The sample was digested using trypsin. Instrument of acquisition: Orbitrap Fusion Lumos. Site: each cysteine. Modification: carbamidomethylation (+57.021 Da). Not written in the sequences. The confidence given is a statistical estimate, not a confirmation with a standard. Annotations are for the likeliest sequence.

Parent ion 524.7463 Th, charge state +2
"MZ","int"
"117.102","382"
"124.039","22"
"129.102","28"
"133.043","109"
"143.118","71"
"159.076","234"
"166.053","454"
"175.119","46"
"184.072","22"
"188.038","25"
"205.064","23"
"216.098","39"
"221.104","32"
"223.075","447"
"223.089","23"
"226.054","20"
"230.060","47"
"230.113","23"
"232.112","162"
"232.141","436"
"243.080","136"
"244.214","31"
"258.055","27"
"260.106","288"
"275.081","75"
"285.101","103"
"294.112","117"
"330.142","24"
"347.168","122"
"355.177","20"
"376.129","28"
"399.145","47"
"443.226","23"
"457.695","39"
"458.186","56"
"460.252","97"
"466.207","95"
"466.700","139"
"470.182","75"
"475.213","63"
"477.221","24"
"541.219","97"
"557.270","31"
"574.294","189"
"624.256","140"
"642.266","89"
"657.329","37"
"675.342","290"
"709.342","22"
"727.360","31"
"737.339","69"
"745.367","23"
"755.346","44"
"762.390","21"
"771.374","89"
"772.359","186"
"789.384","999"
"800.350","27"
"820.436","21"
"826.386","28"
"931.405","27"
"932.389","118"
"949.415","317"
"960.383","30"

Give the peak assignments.
133.043 immonium C(cam) | 175.119 y1 | 216.098 internal-NT | 232.112 a2 | 232.141 y2 | 260.106 b2 | 275.081 internal-CN | 330.142 y3-NH3 | 347.168 y3 | 376.129 internal-CNT | 443.226 y4-NH3 | 460.252 y4 | 466.207 y8-H2O++ | 466.700 y8-NH3++ | 475.213 y8++ | 557.270 y5-NH3 | 574.294 y5 | 657.329 y6-H2O | 675.342 y6 | 771.374 y7-H2O | 772.359 y7-NH3 | 789.384 y7 | 931.405 y8-H2O | 932.389 y8-NH3 | 949.415 y8

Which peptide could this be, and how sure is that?
VCNTNLDGR (secure, 99%)

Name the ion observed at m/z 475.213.
m/z: 475.213 | Ion: y8++ | Description: the last 8 residues (CNTNLDGR), charge 2+

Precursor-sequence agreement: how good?
theoretical_mz=524.7456; error=+1.2 ppm.

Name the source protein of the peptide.
Small ribosomal subunit protein uS13 (RPS18, P48151), residues 16 to 24 (not unique: other genes encoding it, 1).